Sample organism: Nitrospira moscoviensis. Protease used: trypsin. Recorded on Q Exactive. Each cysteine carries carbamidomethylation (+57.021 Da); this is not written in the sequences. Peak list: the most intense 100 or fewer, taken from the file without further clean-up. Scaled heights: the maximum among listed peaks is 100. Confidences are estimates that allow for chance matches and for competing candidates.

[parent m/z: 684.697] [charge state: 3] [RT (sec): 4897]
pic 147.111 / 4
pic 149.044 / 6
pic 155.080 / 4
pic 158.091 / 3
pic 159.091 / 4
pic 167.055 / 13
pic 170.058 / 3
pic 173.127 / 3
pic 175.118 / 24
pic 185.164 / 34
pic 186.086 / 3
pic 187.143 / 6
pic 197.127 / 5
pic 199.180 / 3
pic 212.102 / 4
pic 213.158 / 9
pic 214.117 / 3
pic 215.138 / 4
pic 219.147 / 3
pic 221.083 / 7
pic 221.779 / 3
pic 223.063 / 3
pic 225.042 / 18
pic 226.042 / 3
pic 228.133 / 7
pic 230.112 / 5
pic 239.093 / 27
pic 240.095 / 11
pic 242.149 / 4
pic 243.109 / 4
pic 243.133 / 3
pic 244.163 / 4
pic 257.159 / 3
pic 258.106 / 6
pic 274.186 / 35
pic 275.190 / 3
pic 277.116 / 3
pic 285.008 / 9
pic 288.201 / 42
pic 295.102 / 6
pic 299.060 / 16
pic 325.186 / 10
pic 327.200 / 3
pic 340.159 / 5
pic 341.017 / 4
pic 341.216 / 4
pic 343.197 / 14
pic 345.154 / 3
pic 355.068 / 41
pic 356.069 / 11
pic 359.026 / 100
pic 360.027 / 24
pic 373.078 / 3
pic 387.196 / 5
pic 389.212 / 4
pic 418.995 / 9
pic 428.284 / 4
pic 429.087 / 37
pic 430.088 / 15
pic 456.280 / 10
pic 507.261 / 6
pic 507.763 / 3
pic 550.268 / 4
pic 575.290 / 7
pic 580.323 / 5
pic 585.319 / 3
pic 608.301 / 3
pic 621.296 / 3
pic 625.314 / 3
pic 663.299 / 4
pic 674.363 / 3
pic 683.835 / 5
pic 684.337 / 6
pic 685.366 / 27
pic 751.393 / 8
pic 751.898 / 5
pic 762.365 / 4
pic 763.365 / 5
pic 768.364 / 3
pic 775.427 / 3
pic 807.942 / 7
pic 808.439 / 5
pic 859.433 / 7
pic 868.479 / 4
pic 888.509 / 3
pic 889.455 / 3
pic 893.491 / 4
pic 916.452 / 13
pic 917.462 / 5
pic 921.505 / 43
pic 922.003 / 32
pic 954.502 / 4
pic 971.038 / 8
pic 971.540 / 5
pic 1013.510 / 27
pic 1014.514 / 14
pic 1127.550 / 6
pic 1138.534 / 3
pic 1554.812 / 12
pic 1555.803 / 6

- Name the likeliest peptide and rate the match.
  ITQLIEQVNPGGQVWN(deam)VR
Match probability: 99%

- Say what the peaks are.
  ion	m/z
y1-NH3	158.091
immonium W	159.091
y1	175.118
a2	187.143
b2-H2O	197.127
PGG internal	212.102
b2	215.138
GGQ internal	243.109
y2-NH3	257.159
y2	274.186
y2 isotope	275.190
b3-H2O	325.186
PGGQ internal	340.159
b3	343.197
y3	389.212
a4	428.284
b4	456.280
y9²⁺	507.261
y9²⁺ isotope	507.763
y4	575.290
y5	674.363
y7	859.433
y8	916.452
y8 isotope	917.462
y9	1013.510
y9 isotope	1014.514
y10	1127.550

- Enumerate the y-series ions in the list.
  y1, y2, y3, y4, y5, y7, y8, y9 and y10.

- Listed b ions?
  b2, b3 and b4.